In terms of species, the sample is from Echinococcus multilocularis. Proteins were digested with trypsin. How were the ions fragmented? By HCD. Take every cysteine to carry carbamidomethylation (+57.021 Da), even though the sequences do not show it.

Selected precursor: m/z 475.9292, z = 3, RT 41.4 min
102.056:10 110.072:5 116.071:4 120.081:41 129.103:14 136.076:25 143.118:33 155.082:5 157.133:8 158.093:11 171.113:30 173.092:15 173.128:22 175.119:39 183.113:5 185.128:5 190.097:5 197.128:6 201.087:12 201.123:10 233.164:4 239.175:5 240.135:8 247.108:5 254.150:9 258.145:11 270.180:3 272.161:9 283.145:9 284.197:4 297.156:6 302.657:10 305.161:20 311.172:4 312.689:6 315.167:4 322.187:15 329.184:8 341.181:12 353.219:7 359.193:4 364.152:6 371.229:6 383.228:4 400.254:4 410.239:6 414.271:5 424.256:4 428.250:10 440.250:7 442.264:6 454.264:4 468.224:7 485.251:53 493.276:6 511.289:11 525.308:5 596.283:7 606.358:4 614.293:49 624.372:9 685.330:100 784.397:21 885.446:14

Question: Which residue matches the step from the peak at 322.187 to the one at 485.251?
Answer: A residue mass of 163.063, that of tyrosine (Y), matches the observed gap of 163.064.

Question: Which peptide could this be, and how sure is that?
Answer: VALSGLTVAEYFR
Confidence in the match: very strong
Competing matches: none found

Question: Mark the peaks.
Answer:
E immonium 102.056
F immonium 120.081
Y immonium 136.076
a2 143.118
internal-AL-CO 157.133
y1-NH3 158.093
b2 171.113
internal-AE-CO 173.092
internal-LS-CO 173.128
y1 175.119
internal-LS-H2O 183.113
internal-AL 185.128
internal-AE 201.087
internal-LS 201.123
internal-LSG-H2O 240.135
internal-ALS-H2O 254.150
internal-LSG 258.145
internal-ALS 272.161
b3 284.197
y2-NH3 305.161
y2 322.187
internal-ALSG 329.184
b4-H2O 353.219
internal-SGLT 359.193
internal-AEY 364.152
b4 371.229
a5 400.254
b5-H2O 410.239
b5 428.250
y3-NH3 468.224
y3 485.251
y4-H2O 596.283
y4 614.293
b7-H2O 624.372
y5 685.330
y6 784.397
y7 885.446

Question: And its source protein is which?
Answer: ATP synthase subunit beta (EmuJ_000752000, A0A068YCF1), residues 274 to 286.

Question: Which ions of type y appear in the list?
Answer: y1, y2, y3, y4, y5, y6 and y7.

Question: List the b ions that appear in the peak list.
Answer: b2, b3, b4 and b5.

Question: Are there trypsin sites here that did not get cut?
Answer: No, none.